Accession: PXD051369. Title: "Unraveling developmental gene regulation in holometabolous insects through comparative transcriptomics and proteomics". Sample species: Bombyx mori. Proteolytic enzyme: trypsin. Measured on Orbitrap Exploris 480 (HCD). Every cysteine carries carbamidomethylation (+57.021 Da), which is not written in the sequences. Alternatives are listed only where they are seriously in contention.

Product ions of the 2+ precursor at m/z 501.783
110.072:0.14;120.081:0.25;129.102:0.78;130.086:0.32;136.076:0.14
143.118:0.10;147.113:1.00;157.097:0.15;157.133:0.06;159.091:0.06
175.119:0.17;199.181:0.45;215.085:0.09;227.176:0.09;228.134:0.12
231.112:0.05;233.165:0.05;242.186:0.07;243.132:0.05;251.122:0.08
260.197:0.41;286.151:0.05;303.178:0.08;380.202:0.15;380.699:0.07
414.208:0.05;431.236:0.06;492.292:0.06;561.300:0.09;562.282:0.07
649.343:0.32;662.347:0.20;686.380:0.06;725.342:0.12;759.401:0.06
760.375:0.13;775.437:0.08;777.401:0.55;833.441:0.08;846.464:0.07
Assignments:
- 129.102: a2
- 157.097: b2
- 175.119: y1
- 228.134: b3
- 561.300: y5
- 662.347: y6
- 775.437: y7
- 846.464: y8
Top candidate: GVALTGEISR - firm, 99%
Formula: C42H75N13O15
Theoretical neutral mass: 1001.5506 Da
Explained intensity: 24%
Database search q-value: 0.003
From protein: Serine protease HP21 (F5BZV1)
Protein positions: 144-153
Stretches of unproven order: G1-V2, G6-S9